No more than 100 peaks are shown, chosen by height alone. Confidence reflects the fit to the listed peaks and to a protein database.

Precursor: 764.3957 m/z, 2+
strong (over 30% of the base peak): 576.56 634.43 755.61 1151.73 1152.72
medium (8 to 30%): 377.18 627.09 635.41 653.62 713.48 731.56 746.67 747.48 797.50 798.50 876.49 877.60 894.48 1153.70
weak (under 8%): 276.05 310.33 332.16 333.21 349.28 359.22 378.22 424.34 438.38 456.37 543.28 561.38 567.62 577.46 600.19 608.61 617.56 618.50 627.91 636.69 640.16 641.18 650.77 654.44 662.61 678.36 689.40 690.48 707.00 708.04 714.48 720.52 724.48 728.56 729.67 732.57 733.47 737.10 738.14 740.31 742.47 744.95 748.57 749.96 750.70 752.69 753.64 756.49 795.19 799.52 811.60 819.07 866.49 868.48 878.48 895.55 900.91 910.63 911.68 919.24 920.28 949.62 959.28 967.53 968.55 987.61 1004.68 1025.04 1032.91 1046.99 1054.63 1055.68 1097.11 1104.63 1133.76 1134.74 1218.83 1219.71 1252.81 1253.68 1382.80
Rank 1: GFATPSGIYPLNYK (confidence 0.99)
Mods: none | Molecular formula: C73H106N16O20 | Monoisotopic mass: 1526.7769 Da | Error: -0.1 ppm | Stretches of unproven order: G1-A3, P10-L11, Y13-K14
Fragment annotation: y2 = 310.33, a4 = 349.28, b4-H2O = 359.22, b4 = 377.18, b4 13C = 378.22, y3 = 424.34, b5-H2O = 456.37, b6 = 561.38, y10++ = 576.56, b7 = 618.50, y11++ = 627.09, y5 = 634.43, y5 13C = 635.41, y12-H2O++ = 653.62, b8-H2O = 713.48, b8-H2O 13C = 714.48, b8 = 731.56, b8 13C = 732.57, parent-H2O++ = 755.61, y6 = 797.50, y6 13C = 798.50, b9-H2O = 876.49, b9-H2O 13C = 877.60, b9 = 894.48, b9 13C = 895.55, y7 = 910.63, y8 = 967.53, y8 13C = 968.55, y9 = 1054.63, y9 13C = 1055.68, b11 = 1104.63, y10-NH3 = 1134.74, y10 = 1151.73, y10 13C = 1152.72, y11 = 1252.81

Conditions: Sample organism: Clostridioides difficile 050-P50-2011. The study examines how Clostridioides difficile adapts to iron limitation and what role the ferric uptake regulator Fur plays, using transcriptomics, proteomics and metabolomics. Wild type and a fur mutant were grown in minimal medium with low (0.2 µM) or high (15 µM) iron and harvested in exponential phase. Peptides were generated by digestion with trypsin. Fragmentation by CID; spectra measured on LTQ Orbitrap Elite. Fragments were measured at unit resolution, so match them within 0.5 m/z.